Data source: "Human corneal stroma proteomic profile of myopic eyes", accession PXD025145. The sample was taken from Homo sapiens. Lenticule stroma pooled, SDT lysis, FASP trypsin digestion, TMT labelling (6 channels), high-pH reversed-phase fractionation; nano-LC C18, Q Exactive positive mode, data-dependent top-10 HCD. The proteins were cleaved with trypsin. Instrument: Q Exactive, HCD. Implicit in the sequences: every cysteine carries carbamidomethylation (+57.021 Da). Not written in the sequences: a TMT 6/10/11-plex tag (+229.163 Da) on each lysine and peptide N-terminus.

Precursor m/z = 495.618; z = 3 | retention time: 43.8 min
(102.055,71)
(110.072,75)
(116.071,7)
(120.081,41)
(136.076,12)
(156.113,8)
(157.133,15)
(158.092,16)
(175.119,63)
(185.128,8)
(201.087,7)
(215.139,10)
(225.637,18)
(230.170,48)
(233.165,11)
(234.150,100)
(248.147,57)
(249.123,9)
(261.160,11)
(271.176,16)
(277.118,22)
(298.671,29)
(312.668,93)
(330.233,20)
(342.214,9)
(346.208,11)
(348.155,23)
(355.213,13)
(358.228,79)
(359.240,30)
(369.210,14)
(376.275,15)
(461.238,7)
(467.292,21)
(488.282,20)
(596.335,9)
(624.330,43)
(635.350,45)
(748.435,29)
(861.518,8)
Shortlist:
1) QHQ[Deamidated]IIFEAIR (confident)
Elemental formula: C65[13C]4H110N17[15N]O18
Calculated mass: 1483.8350 Da
Measured neutral mass: 1483.832 Da
Peak labels:
(102.055,71) <Imm-E>
(110.072,75) <Imm-H>
(116.071,7) <?>
(120.081,41) <Imm-F>
(136.076,12) <?>
(156.113,8) <?>
(157.133,15) <internal AI-CO>
(158.092,16) <y1-NH3>
(175.119,63) <y1>
(185.128,8) <internal AI>
(201.087,7) <internal EA>
(215.139,10) <?>
(225.637,18) <?>
(230.170,48) <intact tag>
(233.165,11) <internal IF-CO>
(234.150,100) <?>
(248.147,57) <b2(2+)>
(249.123,9) <internal FE-CO>
(261.160,11) <internal IF>
(271.176,16) <y2-NH3>
(277.118,22) <internal FE>
(298.671,29) <?>
(312.668,93) <b3(2+)>
(330.233,20) <a1>
(342.214,9) <y3-NH3>
(346.208,11) <?>
(348.155,23) <internal FEA>
(355.213,13) <?>
(358.228,79) <b1>
(359.240,30) <y3>
(369.210,14) <b4(2+)>
(376.275,15) <?>
(461.238,7) <internal IFEA>
(467.292,21) <a2>
(488.282,20) <y4>
(596.335,9) <a3>
(624.330,43) <b3>
(635.350,45) <y5>
(748.435,29) <y6>
(861.518,8) <y7>